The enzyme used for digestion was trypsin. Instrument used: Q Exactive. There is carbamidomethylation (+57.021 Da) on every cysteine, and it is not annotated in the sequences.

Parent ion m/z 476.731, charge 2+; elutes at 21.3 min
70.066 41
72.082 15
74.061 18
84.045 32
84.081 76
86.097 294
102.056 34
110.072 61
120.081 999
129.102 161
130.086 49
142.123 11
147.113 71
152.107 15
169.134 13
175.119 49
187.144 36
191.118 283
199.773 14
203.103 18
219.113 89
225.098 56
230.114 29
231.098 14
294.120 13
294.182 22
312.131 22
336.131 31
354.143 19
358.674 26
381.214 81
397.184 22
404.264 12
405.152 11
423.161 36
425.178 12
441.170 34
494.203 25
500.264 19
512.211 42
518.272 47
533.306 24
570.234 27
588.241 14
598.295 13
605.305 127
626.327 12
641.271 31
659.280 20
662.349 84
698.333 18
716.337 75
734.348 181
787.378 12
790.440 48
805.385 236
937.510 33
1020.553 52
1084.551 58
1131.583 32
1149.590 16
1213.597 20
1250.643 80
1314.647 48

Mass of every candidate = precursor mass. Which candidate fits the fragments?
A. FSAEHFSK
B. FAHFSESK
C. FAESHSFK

Choice C (FAESHSFK). Ion types: b and y; matched: 4 for A, 4 for B and 9 for C.

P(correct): 0.99
Explained peaks: [(120.081, "immonium F"), (191.118, "a2"), (805.385, "y7"), (734.348, "y6"), (129.102, "y1-H2O"), (605.305, "y5"), (219.113, "b2"), (381.214, "y3"), (84.081, "immonium K-NH3"), (716.337, "y6-H2O"), (147.113, "y1"), (110.072, "immonium H"), (225.098, "internal-SH"), (130.086, "y1-NH3"), (518.272, "y4"), (441.170, "internal-ESHS"), (102.056, "immonium E"), (84.045, "immonium E-H2O"), (641.271, "b6-H2O"), (336.131, "internal-ESH-H2O"), (358.674, "y6-H2O++"), (294.182, "y2"), (312.131, "internal-SHS"), (659.280, "b6"), (354.143, "internal-ESH"), (500.264, "y4-H2O"), (294.120, "internal-SHS-H2O"), (787.378, "y7-H2O"), (425.178, "internal-AESH")]
Further peaks fit a co-eluting peptide: LTEM(+15.99)FKEETKR, 3+, precursor 476.58. Ions: y1 175.119, y3 404.264, y4 533.306, y5 662.349, y6 790.440, y7 937.510, y8 1084.551, y9 1213.597